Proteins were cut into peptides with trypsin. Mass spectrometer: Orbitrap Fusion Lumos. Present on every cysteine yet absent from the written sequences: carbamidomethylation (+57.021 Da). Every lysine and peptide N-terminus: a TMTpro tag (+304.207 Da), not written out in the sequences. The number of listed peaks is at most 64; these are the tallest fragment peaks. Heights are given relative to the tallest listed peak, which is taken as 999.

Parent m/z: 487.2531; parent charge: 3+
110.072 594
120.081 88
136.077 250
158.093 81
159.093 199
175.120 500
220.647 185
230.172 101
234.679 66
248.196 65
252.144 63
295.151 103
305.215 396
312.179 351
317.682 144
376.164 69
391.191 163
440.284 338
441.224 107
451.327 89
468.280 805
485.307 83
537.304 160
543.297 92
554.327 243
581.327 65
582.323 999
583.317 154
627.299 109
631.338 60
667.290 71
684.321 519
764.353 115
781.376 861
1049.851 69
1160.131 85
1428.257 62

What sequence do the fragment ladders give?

The precursor, m/z 487.2531 with charge state 3+, has neutral mass 1458.737 Da.

From the C-terminus, the y series, with water plus one proton (19.018) as its origin:
y1 175.120: +156.102 = R
y2 312.179: +137.059 = H
y3 441.224: +129.045 = E
y4 627.299: +186.075 = W
y5 684.321: +57.022 = G
y6 781.376: +97.055 = P
From the end of the y ladder to the whole peptide (MH+): 678.37 = residues left unassigned

b-ion ladder, read starting at the N-terminus, from a single proton (1.007):
b1 468.280: +467.273 = Y with the terminal +304.21
b2 582.323: +114.043 = N

Across the two ladders, b 582.323 to the complement of y 781.376: 97.05 = P

The matched sequence, YNPPGWEHR, has a theoretical mass of 1458.733 Da.

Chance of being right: 99%
Peak identities:
- y1, 175.120
- y2, 312.179
- y3, 441.224
- y4, 627.299
- y5, 684.321
- y6, 781.376
- y6++, 391.191
- b1, 468.280
- b2, 582.323
- y1-NH3, 158.093
- y2-NH3, 295.151
- y6-NH3, 764.353
- a1, 440.284
- a2, 554.327
- Imm-H, 110.072
- Imm-Y, 136.077
- Imm-W, 159.093
- tag ion, 305.215